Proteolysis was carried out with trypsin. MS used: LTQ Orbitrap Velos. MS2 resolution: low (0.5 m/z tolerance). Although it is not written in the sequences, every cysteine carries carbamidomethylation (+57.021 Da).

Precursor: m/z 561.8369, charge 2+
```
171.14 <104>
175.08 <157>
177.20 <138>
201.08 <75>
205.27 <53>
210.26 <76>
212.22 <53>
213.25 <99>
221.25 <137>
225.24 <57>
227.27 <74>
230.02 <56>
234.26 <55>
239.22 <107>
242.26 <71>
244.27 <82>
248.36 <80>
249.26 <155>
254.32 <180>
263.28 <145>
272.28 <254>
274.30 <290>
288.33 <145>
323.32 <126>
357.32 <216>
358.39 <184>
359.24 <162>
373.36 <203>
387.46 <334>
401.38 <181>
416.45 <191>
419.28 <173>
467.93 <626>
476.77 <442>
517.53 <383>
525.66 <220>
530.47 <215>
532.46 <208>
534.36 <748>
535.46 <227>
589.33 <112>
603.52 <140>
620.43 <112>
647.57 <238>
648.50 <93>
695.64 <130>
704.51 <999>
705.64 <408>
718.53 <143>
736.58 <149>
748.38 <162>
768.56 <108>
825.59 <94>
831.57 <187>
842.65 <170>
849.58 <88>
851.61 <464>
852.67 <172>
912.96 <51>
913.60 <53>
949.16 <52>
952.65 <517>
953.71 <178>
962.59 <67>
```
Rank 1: AVTFGLFLVR, probability 0.99
Stretches of unproven order: A1-V2
Fragment matches: 175.08 y1 +R, 274.30 y2 +V, 387.46 y3 +L, 534.36 y4 +F, 647.57 y5 +L, 704.51 y6 +G, 851.61 y7 +F, 952.65 y8 +T, 476.77 y8++, 171.14 b2 +AV, 272.28 b3 +T, 419.28 b4 +F, 589.33 b6 +GL, 736.58 b7 +F, 849.58 b8 +L, 254.32 b3-H2O, 401.38 b4-H2O, 718.53 b7-H2O, 831.57 b8-H2O, 244.27 a3, 535.46 y4 M+1, 648.50 y5 M+1, 705.64 y6 M+1, 852.67 y7 M+1, 953.71 y8 M+1